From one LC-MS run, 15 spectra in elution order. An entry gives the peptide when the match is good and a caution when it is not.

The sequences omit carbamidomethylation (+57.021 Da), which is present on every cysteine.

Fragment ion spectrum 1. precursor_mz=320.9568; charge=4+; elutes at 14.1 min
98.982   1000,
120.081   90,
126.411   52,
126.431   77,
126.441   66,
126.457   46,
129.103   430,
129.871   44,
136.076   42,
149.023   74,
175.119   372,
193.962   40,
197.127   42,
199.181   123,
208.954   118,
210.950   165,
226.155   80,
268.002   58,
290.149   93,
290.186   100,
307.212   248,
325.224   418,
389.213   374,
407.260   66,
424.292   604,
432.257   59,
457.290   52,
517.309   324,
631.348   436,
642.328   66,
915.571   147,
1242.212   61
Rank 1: KPVVIINKVDR
Probability correct: 99%
Close rivals: none close
Mods: none
Share of listed intensity explained: 50%
Protein: Elongation factor 2 (SMACR_00852, A0A8S9A7J5)
Precursor neutral mass: 1279.798 Da
Fragment matches: y1+ = 175.119; y2+ = 290.149; y3+ = 389.213; y4+ = 517.309; y5+ = 631.348; b2+ = 226.155; b3+ = 325.224; b4+ = 424.292; b3-H2O+ = 307.212; internal PV = 197.127

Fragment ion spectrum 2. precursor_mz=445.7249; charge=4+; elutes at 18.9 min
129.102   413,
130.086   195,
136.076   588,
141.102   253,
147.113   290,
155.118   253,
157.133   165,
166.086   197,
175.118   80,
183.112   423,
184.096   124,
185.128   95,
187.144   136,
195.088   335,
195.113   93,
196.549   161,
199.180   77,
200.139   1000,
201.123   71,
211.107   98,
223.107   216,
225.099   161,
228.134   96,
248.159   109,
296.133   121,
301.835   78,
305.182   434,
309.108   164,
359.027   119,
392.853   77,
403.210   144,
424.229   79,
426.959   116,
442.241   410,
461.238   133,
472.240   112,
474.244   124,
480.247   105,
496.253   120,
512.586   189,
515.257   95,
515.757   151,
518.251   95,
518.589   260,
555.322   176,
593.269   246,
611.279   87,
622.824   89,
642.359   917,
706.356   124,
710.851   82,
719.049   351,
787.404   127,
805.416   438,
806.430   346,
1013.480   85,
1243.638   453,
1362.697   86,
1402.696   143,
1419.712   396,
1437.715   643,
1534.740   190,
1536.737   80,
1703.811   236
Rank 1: NLN[Deamidated]GHTISHYSIHGTK
Probability correct: 90%
Close rivals: none close
Mods: deamidation on N3
Share of listed intensity explained: 62%
Protein: Methionine aminopeptidase 2 (SMACR_05580, A0A8S8ZGL3)
Precursor neutral mass: 1778.870 Da
Fragment matches: y1+ = 147.113; y2+ = 248.159; y3+ = 305.182; y4+ = 442.241; y5+ = 555.322; y6+ = 642.359; y7+ = 805.416; y7++ = 403.210; y9++ = 515.257; y11+ = 1243.638; y13+ = 1437.715; y14+++ = 518.251; b2+ = 228.134; y1-H2O+ = 129.102; y1-NH3+ = 130.086; y4-H2O+ = 424.229; y7-H2O+ = 787.404; y12-H2O+ = 1362.697; y13-H2O+ = 1419.712; y13-NH3++ = 710.851; y14-H2O+ = 1534.740; b2-NH3+ = 211.107; a2+ = 200.139; internal IS-H2O = 183.112; internal GH = 195.088; internal IS = 201.123; internal SH = 225.099; internal GHT = 296.133; imm(Y) = 136.076

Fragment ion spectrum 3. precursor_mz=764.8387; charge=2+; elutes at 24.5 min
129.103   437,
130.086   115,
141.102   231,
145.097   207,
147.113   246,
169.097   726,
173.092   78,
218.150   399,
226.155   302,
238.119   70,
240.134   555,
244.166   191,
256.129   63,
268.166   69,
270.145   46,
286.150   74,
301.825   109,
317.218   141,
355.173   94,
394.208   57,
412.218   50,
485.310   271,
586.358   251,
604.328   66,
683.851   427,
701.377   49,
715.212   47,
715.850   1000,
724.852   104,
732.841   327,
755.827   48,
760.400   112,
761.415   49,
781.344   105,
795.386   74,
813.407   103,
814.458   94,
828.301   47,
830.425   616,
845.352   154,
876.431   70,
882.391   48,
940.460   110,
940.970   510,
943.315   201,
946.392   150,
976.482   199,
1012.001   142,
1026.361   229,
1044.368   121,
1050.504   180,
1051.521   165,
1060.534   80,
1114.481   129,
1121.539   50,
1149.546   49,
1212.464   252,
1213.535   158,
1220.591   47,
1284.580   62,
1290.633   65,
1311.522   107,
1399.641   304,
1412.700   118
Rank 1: RES[Phospho]M[Oxidation]DIDTPAVAK
Probability correct: 99%
Close rivals: none close
Mods: phosphorylation on S3 and oxidation on M4
Share of listed intensity explained: 45%
Protein: 26S proteasome regulatory subunit RPN2 (SMACR_08623, A0A8S8ZDR2)
Precursor neutral mass: 1527.663 Da
Fragment matches: y1+ = 147.113; y2+ = 218.150; y3+ = 317.218; y5+ = 485.310; y6+ = 586.358; y7+ = 701.377; y8+ = 814.458; b2+ = 286.150; b5+ = 715.212; b6+ = 828.301; b7+ = 943.315; b8+ = 1044.368; b10+ = 1212.464; b11+ = 1311.522; y1-H2O+ = 129.103; y1-NH3+ = 130.086; b3-H3PO4+ = 355.173; b7-H3PO4+ = 845.352; b8-H3PO4+ = 946.392; b8-H2O+ = 1026.361; b10-H3PO4+ = 1114.481; b11-H3PO4+ = 1213.535; b12-H3PO4+ = 1284.580; prec-H3PO4++ = 715.850; prec-CH4SO++ = 732.841; prec-H2O++ = 755.827; internal PAV = 268.166; internal TPA = 270.145

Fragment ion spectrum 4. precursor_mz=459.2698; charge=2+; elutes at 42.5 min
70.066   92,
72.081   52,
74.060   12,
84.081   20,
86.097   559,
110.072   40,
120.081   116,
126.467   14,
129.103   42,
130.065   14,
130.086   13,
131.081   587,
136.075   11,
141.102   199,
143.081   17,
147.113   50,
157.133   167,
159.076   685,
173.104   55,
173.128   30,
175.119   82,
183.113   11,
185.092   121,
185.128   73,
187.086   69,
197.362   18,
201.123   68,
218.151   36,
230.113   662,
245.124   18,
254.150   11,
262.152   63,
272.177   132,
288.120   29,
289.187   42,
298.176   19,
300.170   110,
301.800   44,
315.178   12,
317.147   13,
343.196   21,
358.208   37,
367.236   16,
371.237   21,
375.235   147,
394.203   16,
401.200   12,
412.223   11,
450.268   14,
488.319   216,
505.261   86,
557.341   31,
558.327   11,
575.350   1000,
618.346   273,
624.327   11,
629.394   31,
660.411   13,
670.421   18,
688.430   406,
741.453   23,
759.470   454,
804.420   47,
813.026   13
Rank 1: SAALSLLSR
Probability correct: 90%
Close rivals: none close
Mods: none
Share of listed intensity explained: 74%
Protein: PH domain-containing protein (SMACR_01261, A0A8S8ZXG5)
Precursor neutral mass: 916.525 Da
Fragment matches: y1+ = 175.119; y2+ = 262.152; y3+ = 375.235; y4+ = 488.319; y5+ = 575.350; y6+ = 688.430; y7+ = 759.470; b2+ = 159.076; b3+ = 230.113; b4+ = 343.196; y2-NH3+ = 245.124; y3-NH3+ = 358.208; y5-H2O+ = 557.341; y5-NH3+ = 558.327; y6-H2O+ = 670.421; y7-H2O+ = 741.453; y7-H2O++ = 371.237; b5-H2O+ = 412.223; a2+ = 131.081; prec-H2O++ = 450.268; internal AA = 143.081; internal AL-CO = 157.133; internal LS-CO = 173.128; internal LS-H2O = 183.113; internal AL = 185.128; internal LS = 201.123; imm(L/I) = 86.097

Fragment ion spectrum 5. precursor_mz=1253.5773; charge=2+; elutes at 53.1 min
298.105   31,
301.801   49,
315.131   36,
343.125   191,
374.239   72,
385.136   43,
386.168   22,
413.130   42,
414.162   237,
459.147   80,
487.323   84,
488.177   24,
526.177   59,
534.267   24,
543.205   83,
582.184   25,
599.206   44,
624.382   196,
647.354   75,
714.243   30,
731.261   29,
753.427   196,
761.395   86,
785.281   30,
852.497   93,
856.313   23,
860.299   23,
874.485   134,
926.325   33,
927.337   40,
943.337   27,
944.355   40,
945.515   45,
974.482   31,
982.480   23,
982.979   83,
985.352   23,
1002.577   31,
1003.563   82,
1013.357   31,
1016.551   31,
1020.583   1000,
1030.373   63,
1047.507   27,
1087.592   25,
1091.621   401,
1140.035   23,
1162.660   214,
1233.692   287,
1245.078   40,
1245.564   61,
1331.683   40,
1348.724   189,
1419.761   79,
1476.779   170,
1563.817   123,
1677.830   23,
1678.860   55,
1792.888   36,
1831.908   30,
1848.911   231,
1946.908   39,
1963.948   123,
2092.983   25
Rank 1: [Carbamyl]-ADNAENGNNSGADAAAPAVEHLNIK
Probability correct: 60%
Close rivals: none close
Precursor neutral mass: 2505.140 Da
Fragment matches: y3+ = 374.239; y4+ = 487.323; y5+ = 624.382; y6+ = 753.427; y7+ = 852.497; y9+ = 1020.583; y10+ = 1091.621; y11+ = 1162.660; y12+ = 1233.692; y13+ = 1348.724; y14+ = 1419.761; y15+ = 1476.779; y16+ = 1563.817; y17+ = 1677.830; y19+ = 1848.911; b9+ = 943.337; b10+ = 1030.373; y9-H2O+ = 1002.577; y9-NH3+ = 1003.563; y13-NH3+ = 1331.683; y19-NH3+ = 1831.908; b9-NH3+ = 926.325; b10-NH3+ = 1013.357; prec-NH3++ = 1245.078; internal NAE = 315.131; internal PAVEH = 534.267; internal PAVEHL = 647.354

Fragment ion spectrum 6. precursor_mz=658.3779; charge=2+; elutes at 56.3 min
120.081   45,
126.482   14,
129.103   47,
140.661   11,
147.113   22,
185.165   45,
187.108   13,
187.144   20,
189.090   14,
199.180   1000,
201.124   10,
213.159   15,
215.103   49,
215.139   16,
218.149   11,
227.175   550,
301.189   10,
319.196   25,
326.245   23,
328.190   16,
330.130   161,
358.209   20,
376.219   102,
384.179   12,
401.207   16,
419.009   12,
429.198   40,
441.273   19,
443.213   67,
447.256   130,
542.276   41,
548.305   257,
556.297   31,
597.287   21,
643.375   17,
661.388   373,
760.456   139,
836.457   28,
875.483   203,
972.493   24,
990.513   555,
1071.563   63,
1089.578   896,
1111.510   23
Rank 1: LIVDDVITAGTAK
Probability correct: 99%
Close rivals: none close
Mods: none
Share of listed intensity explained: 95%
Precursor neutral mass: 1314.741 Da
Fragment matches: y1+ = 147.113; y2+ = 218.149; y3+ = 319.196; y4+ = 376.219; y5+ = 447.256; y6+ = 548.305; y7+ = 661.388; y8+ = 760.456; y9+ = 875.483; y10+ = 990.513; y11+ = 1089.578; b2+ = 227.175; b3+ = 326.245; b4+ = 441.273; b5+ = 556.297; y1-H2O+ = 129.103; y2-NH3+ = 201.124; y3-H2O+ = 301.189; y4-H2O+ = 358.209; y7-H2O+ = 643.375; y10-H2O+ = 972.493; y11-H2O+ = 1071.563; a2+ = 199.180; internal IV-CO = 185.165; internal VD-CO = 187.108; internal IT-CO = 187.144; internal IV = 213.159; internal VD = 215.103; internal IT = 215.139; internal VDD = 330.130; internal VDDV = 429.198; internal IVDD = 443.213

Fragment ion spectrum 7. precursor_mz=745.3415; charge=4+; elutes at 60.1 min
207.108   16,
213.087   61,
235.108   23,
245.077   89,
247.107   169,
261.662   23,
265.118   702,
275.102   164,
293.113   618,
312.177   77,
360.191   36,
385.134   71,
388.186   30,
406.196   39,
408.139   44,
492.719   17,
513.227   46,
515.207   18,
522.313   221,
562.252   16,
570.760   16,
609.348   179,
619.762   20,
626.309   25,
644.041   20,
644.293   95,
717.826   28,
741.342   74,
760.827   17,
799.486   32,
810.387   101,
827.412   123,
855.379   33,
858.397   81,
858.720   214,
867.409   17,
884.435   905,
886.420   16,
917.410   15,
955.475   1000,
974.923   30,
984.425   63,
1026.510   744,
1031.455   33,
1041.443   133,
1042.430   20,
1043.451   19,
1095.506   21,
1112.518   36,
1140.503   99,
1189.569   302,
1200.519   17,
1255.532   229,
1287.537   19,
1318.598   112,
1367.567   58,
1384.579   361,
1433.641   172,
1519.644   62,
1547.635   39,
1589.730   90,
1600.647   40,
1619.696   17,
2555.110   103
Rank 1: EYIPDGDKLDNEGVDEYAAGW[Dioxidation]SPLHR
Probability correct: 90%
Close rivals: none close
Mods: dioxidation on W21
Share of listed intensity explained: 73%
Precursor neutral mass: 2977.337 Da
Fragment matches: y2+ = 312.177; y4+ = 522.313; y4++ = 261.662; y5+ = 609.348; y6+ = 827.412; y7+ = 884.435; y8+ = 955.475; y9+ = 1026.510; y10+ = 1189.569; y12+ = 1433.641; y14+ = 1589.730; y23+++ = 858.397; y23++++ = 644.041; b2+ = 293.113; b3+ = 406.196; y6-NH3+ = 810.387; y7-NH3+ = 867.409; y23-H2O+ = 2555.110; b2-H2O+ = 275.102; b3-H2O+ = 388.186; a2+ = 265.118; internal PD = 213.087; internal YA = 235.108; internal DE = 245.077; internal PDGD = 385.134; internal DEY = 408.139; internal PDGDK = 513.227; internal PDGDKL = 626.309

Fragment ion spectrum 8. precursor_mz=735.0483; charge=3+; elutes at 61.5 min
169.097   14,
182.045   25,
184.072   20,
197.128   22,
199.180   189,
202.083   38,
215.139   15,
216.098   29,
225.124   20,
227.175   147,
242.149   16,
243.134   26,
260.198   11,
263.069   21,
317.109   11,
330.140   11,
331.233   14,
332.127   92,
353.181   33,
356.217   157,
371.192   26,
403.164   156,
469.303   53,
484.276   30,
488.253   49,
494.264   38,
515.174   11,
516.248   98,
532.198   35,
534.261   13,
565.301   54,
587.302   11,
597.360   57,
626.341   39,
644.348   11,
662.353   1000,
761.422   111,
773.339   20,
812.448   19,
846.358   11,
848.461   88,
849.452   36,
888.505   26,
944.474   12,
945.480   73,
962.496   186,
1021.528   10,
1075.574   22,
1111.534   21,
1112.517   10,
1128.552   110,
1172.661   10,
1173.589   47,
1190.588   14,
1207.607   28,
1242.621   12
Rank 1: LIELQSQNSDINSVPAM[Dioxidation]ALK
Probability correct: 90%
Close rivals: none close
Mods: dioxidation on M17
Share of listed intensity explained: 86%
Protein: TATA-binding protein interacting (TIP20) domain-containing protein (SMACR_07972, A0A8S8ZMD9)
Precursor neutral mass: 2202.123 Da
Fragment matches: y2+ = 260.198; y3+ = 331.233; y4+ = 494.264; y5+ = 565.301; y6+ = 662.353; y7+ = 761.422; y8+ = 848.461; y9+ = 962.496; y10+ = 1075.574; b2+ = 227.175; b3+ = 356.217; b4+ = 469.303; b5+ = 597.360; b7+ = 812.448; b10+ = 1128.552; y11-NH3+ = 1173.589; b10-NH3+ = 1111.534; a2+ = 199.180; internal PA = 169.097; internal NS-H2O = 184.072; internal VP = 197.128; internal NS = 202.083; internal IE-CO = 215.139; internal QS = 216.098; internal IE-H2O = 225.124; internal LQ = 242.149; internal IE = 243.134; internal NSD = 317.109; internal SQN = 330.140; internal PAM[Dioxidation] = 332.127; internal ELQ-H2O = 353.181; internal ELQ = 371.192; internal PAM[Dioxidation]A = 403.164; internal IELQ = 484.276; internal PAM[Dioxidation]AL = 516.248

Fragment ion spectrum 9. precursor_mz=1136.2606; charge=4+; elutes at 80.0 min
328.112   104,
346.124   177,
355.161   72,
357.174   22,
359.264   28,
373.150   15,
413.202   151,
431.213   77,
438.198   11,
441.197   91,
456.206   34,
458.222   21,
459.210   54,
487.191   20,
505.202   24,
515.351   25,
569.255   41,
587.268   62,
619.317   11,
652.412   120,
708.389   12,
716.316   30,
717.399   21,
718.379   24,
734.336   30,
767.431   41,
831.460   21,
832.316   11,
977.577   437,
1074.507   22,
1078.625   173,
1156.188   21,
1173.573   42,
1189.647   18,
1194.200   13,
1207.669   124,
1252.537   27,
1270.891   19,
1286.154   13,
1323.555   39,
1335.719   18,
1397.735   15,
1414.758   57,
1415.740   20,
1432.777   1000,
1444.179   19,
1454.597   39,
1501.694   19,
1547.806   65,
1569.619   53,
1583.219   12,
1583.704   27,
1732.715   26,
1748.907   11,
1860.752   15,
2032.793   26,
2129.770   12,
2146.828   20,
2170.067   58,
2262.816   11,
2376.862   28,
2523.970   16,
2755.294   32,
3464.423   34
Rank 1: ETDIQFNDN[Deamidated]GDQYDMADYHVFSTSSLDPQETPIDHGVVLK
Probability correct: 60%
Close rivals: ETDIQFN[Deamidated]DNGDQYDMADYHVFSTSSLDPQETPIDHGVVLK [10%]
Too few site-determining ions to place the modification firmly.
Precursor neutral mass: 4541.013 Da
Fragment matches for the leading candidate: y3+ = 359.264; y5+ = 515.351; y6+ = 652.412; y7+ = 767.431; y9+ = 977.577; y10+ = 1078.625; y11+ = 1207.669; y12+ = 1335.719; y13+ = 1432.777; y14+ = 1547.806; y20+ = 2170.067; b3+ = 346.124; b4+ = 459.210; b5+ = 587.268; b6+ = 734.336; b30+ = 3464.423; b30++ = 1732.715; y11-H2O+ = 1189.647; y13-H2O+ = 1414.758; y13-NH3+ = 1415.740; y13-NH3++ = 708.389; b3-H2O+ = 328.112; b4-H2O+ = 441.197; b5-H2O+ = 569.255; b6-H2O+ = 716.316; a4+ = 431.213; internal PQE = 355.161; internal DIQ = 357.174; internal SLDP = 413.202; internal PQET = 456.206; internal TDIQ = 458.222; internal ADYH = 487.191; internal QFND = 505.202; internal PIDHGV = 619.317

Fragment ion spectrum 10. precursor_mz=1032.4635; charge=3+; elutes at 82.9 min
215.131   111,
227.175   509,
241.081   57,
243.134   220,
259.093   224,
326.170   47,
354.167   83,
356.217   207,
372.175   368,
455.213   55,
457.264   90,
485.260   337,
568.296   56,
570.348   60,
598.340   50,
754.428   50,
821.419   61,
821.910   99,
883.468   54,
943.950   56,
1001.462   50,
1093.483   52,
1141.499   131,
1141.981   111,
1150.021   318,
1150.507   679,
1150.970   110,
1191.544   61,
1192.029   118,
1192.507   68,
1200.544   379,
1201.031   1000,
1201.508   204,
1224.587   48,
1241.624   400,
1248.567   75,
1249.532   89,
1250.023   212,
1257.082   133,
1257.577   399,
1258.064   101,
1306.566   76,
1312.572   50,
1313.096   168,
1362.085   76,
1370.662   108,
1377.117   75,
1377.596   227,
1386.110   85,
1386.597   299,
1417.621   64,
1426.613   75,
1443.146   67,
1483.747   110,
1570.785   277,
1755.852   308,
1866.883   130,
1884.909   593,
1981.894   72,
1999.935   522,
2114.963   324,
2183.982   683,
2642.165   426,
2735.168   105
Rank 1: ILEELTDS[Phospho]DDENASLEGATEEYFLRR
Probability correct: 95%
Close rivals: none close
Mods: phosphorylation on S8
Share of listed intensity explained: 63%
Protein: Adenosine deaminase domain-containing protein (SMACR_07113, A0A8S8ZWW9)
Precursor neutral mass: 3094.369 Da
Fragment matches: y5+ = 754.428; y6+ = 883.468; y10+ = 1241.624; y11+ = 1370.662; y12+ = 1483.747; y13+ = 1570.785; y14++ = 821.419; y15+ = 1755.852; y16+ = 1884.909; y17+ = 1999.935; y18+ = 2114.963; y19++ = 1141.499; y21++ = 1249.532; b2+ = 227.175; b3+ = 356.217; b4+ = 485.260; b5+ = 598.340; y10-NH3+ = 1224.587; y16-H2O+ = 1866.883; y17-H2O+ = 1981.894; y19-H3PO4+ = 2183.982; y20-H3PO4++ = 1150.021; y21-H3PO4++ = 1200.544; y22-H3PO4++ = 1257.082; y23-H3PO4+ = 2642.165; y23-NH3++ = 1362.085; y24-H3PO4++ = 1386.110; y24-NH3++ = 1426.613; a4+ = 457.264; a5+ = 570.348; internal EE-H2O = 241.081; internal LE = 243.134; internal EE = 259.093; internal LEE-H2O = 354.167; internal LEE = 372.175; y21++ M+1 = 1250.023

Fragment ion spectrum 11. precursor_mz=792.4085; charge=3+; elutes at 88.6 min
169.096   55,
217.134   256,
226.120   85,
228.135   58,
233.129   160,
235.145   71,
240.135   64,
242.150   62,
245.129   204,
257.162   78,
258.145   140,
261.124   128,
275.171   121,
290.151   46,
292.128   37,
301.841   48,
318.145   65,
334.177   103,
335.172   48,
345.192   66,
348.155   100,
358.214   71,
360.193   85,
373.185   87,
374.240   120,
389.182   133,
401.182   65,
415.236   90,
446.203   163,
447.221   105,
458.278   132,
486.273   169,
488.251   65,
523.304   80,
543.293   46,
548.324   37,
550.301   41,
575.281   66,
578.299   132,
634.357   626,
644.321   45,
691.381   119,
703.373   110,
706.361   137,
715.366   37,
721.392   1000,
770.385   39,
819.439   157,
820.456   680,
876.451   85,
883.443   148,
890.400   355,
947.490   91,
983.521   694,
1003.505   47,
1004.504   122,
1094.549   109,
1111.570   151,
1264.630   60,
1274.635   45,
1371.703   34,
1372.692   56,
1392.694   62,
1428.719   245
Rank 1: GAPFLGYLQGPYQYVSPYVQK
Probability correct: 99%
Close rivals: none close
Mods: none
Share of listed intensity explained: 85%
Protein: CAP20 protein (SMACR_08248, A0A8S8ZSI2)
Precursor neutral mass: 2374.204 Da
Fragment matches: y2+ = 275.171; y3+ = 374.240; y5+ = 634.357; y6+ = 721.392; y7+ = 820.456; y8+ = 983.521; y9+ = 1111.570; y10+ = 1274.635; y11+ = 1371.703; y12+ = 1428.719; b3+ = 226.120; b4+ = 373.185; b5+ = 486.273; b6+ = 543.293; b7+ = 706.361; b8+ = 819.439; b9+ = 947.490; b10+ = 1004.504; b12+ = 1264.630; b13+ = 1392.694; y2-H2O+ = 257.162; y2-NH3+ = 258.145; y6-H2O+ = 703.373; y9-NH3+ = 1094.549; y13-NH3++ = 770.385; a4+ = 345.192; a5+ = 458.278; internal AP = 169.096; internal PF-CO = 217.134; internal VQ = 228.135; internal PY-CO = 233.129; internal LQ = 242.150; internal PF = 245.129; internal PY = 261.124; internal YQ = 292.128; internal GPY = 318.145; internal LGY = 334.177; internal SPY = 348.155; internal PFL = 358.214; internal PYV = 360.193; internal PYQ = 389.182; internal PFLG = 415.236; internal QGPY = 446.203; internal YVSP = 447.221; internal PYVQ = 488.251; internal PFLGY = 578.299; internal PFLGYL = 691.381

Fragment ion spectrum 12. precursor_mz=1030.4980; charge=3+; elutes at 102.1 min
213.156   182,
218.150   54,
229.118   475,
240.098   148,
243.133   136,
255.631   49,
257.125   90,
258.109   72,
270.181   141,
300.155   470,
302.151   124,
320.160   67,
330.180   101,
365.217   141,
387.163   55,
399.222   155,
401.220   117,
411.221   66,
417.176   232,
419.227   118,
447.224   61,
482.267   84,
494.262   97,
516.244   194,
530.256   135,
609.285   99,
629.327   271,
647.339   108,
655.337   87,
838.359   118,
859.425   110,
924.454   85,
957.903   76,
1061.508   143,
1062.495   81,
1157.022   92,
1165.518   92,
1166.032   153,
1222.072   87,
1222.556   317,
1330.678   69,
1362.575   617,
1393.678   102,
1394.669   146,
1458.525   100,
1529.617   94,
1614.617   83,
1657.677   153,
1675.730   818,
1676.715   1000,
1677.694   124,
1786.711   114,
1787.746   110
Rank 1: LDAFTVIGVLEQQPTDGEDHW[Oxidation]LDEFAK
Probability correct: 70%
Close rivals: none close
Precursor neutral mass: 3088.472 Da
Fragment matches: y2+ = 218.150; y3+ = 365.217; y4+ = 494.262; y5+ = 609.285; y7+ = 924.454; y8+ = 1061.508; y11+ = 1362.575; y14+ = 1675.730; y14++ = 838.359; y20++ = 1165.518; y21++ = 1222.072; b2+ = 229.118; b3+ = 300.155; b4+ = 447.224; b6+ = 647.339; y16-NH3++ = 957.903; y20-NH3++ = 1157.022; b5-H2O+ = 530.256; b6-H2O+ = 629.327; a4+ = 419.227; internal EQ-H2O = 240.098; internal LE = 243.133; internal QQ = 257.125; internal EQ = 258.109; internal VIG = 270.181; internal AFT-H2O = 302.151; internal AFT = 320.160; internal GVLE = 399.222

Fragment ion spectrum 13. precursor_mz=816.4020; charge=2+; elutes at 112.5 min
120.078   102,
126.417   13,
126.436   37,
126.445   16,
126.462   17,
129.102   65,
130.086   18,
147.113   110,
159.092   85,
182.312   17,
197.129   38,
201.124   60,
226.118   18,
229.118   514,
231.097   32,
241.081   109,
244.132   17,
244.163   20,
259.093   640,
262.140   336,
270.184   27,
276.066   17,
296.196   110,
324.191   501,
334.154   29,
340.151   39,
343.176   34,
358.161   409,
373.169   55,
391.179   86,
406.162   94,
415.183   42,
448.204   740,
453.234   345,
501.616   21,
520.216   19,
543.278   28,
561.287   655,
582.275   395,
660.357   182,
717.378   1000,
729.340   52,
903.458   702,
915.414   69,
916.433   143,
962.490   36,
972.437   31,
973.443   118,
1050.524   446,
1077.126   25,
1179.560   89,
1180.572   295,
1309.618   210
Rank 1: [Glu->pyro-Glu]-EIVEEFWGVIGEDK
Probability correct: 75%
Close rivals: none close
Precursor neutral mass: 1630.789 Da
Fragment matches: y1+ = 147.113; y2+ = 262.140; y3+ = 391.179; y4+ = 448.204; y5+ = 561.287; y6+ = 660.357; y7+ = 717.378; y8+ = 903.458; y9+ = 1050.524; y10+ = 1179.560; b3+ = 324.191; b4+ = 453.234; b5+ = 582.275; b6+ = 729.340; b7+ = 915.414; b8+ = 972.437; y1-H2O+ = 129.102; y1-NH3+ = 130.086; y2-H2O+ = 244.132; y3-H2O+ = 373.169; y5-H2O+ = 543.278; a2+ = 197.129; a3+ = 296.196; internal VE-CO = 201.124; internal VE = 229.118; internal EE-CO = 231.097; internal EE-H2O = 241.081; internal EE = 259.093; internal FW = 334.154; internal VEE-H2O = 340.151; internal WGV = 343.176; internal VEE = 358.161; internal EEF = 406.162; internal IGED = 415.183; internal EFWG = 520.216; imm(F) = 120.078; imm(W) = 159.092

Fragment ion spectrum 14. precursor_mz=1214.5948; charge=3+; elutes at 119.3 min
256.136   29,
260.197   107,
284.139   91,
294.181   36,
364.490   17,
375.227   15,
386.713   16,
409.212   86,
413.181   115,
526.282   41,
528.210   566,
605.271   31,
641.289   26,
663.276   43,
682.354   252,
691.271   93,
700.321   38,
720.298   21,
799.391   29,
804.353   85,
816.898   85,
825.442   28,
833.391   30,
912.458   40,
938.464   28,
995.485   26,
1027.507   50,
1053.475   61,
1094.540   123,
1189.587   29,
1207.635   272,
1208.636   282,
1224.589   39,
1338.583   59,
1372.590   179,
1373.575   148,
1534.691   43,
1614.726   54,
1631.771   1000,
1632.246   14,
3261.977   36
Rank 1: WIGPEVPSEVLPWEDYIPPVDYQVIDDN[Deamidated]DIK
Probability correct: 85%
Close rivals: none close
Mods: deamidation on N28
Share of listed intensity explained: 76%
Protein: Catalase-peroxidase (katG, A0A8S8ZXI8)
Precursor neutral mass: 3640.763 Da
Fragment matches: y2+ = 260.197; y3+ = 375.227; y5+ = 605.271; y6+ = 720.298; y7+ = 833.391; y11+ = 1338.583; y14+ = 1631.771; b6+ = 682.354; b9+ = 995.485; b10+ = 1094.540; b11+ = 1207.635; y14-NH3+ = 1614.726; internal PW = 284.139; internal PPV = 294.181; internal PWE = 413.181; internal PSEVL = 526.282; internal PWED = 528.210; internal PWEDY = 691.271; internal PWEDYI = 804.353; b11+ M+1 = 1208.636

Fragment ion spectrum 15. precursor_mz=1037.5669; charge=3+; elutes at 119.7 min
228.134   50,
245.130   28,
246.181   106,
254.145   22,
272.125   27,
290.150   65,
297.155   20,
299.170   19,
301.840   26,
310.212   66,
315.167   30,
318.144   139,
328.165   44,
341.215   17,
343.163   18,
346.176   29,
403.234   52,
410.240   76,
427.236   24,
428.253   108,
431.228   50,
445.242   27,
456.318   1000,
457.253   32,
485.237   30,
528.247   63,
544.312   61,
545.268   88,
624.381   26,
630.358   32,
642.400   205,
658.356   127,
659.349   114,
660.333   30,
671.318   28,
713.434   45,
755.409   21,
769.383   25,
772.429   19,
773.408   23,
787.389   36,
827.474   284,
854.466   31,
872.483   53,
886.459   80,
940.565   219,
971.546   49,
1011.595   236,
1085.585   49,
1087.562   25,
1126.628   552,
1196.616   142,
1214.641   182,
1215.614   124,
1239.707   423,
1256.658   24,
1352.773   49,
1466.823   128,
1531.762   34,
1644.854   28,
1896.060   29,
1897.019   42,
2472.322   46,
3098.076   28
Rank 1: EGKLPFTVVN[Deamidated]GAPGYINLLDALNAWPLVK
Probability correct: 75%
Close rivals: none close
Precursor neutral mass: 3109.679 Da
Fragment matches: y2+ = 246.181; y4+ = 456.318; y5+ = 642.400; y6+ = 713.434; y7+ = 827.474; y8+ = 940.565; y9+ = 1011.595; y10+ = 1126.628; y11+ = 1239.707; y12+ = 1352.773; y13+ = 1466.823; b3+ = 315.167; b4+ = 428.253; b7+ = 773.408; b8+ = 872.483; b9+ = 971.546; b12+ = 1214.641; b15+ = 1531.762; b16+ = 1644.854; b3-H2O+ = 297.155; b4-H2O+ = 410.240; b5-H2O++ = 254.145; b7-H2O+ = 755.409; b8-H2O+ = 854.466; b12-H2O+ = 1196.616; internal IN = 228.134; internal PF = 245.130; internal VN[Deamidated]G = 272.125; internal ALN = 299.170; internal PLV = 310.212; internal PGY = 318.144; internal PFT-H2O = 328.165; internal INL = 341.215; internal VN[Deamidated]GA = 343.163; internal PFT = 346.176; internal PGYI = 431.228; internal PFTV = 445.242; internal PFTVV = 544.312; internal PGYIN = 545.268; internal PGYINL = 658.356

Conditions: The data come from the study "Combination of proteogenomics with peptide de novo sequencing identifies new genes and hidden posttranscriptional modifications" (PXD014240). Material from Sordaria macrospora was analysed. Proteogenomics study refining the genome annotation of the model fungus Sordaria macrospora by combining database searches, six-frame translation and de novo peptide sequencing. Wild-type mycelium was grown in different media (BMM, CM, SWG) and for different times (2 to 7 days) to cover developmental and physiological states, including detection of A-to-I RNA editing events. The sample: strain: R19027 (wild type); genotype: wild type; genome: PRJNA391581; material: mycelium; time: 7 days; medium: BMM liquid medium; method: trypsin digestion, pH 8. The proteins were cleaved with trypsin.